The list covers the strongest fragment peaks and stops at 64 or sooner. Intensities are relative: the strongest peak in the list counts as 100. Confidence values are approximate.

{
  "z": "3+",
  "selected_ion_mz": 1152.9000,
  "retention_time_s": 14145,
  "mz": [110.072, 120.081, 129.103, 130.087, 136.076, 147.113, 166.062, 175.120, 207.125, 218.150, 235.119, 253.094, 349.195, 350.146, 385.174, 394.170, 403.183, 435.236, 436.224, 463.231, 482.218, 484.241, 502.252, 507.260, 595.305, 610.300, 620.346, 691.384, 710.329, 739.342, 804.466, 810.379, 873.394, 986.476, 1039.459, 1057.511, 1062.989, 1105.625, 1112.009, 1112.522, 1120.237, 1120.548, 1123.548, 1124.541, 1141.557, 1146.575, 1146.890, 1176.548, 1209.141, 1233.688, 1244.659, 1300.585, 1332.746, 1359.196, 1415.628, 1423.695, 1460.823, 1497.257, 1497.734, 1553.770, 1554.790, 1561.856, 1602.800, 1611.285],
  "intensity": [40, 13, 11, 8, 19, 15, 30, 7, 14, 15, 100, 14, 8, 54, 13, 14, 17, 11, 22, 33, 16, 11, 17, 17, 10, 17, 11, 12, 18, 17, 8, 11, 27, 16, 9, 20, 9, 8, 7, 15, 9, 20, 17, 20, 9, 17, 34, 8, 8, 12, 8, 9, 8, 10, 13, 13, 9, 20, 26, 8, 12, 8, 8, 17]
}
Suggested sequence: PHDIFEANDLFENTNHTQVQSTLLALASMAK via the M+1 peak (90%)
Formula: C151H235N41O50S
Cleavages seen: 20 of 30
Protein match: Calponin-1 (CNN1, P51911)
Position in protein: 102-132
Neutral mass: 3455.678 Da (M+1 peak)
Order taken from the database: P1-H2, N8-D9, L10-H16, S21-L23
Ions assigned: 147.113 (y1); 218.150 (y2); 349.195 (y3); 436.224 (y4); 507.260 (y5); 620.346 (y6); 691.384 (y7); 804.466 (y8); 1105.625 (y11); 1233.688 (y12); 1332.746 (y13); 1460.823 (y14); 1561.856 (y15); 1209.141 (y22(2+)); 1359.196 (y25(2+)); 1423.695 (y26(2+)); 1497.257 (y27(2+)); 1553.770 (y28(2+)); 1611.285 (y29(2+)); 235.119 (b2); 350.146 (b3); 463.231 (b4); 610.300 (b5); 739.342 (b6); 810.379 (b7); 1039.459 (b9); 1112.009 (b19(2+)); 129.103 (y1-18); 130.087 (y1-17); 1602.800 (y29-17(2+)); 207.125 (a2); 435.236 (a4); 1146.575 (p-18(3+)); 1146.890 (p-17(3+)); 253.094 (internal HD); 110.072 (immonium H); 120.081 (immonium F)

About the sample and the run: Organism(s): Homo sapiens. Recorded for this sample: material: cells; extract: HLA class I bound peptides (immunoprecipitation); fraction: SCX fraction 3. Frag. method: HCD.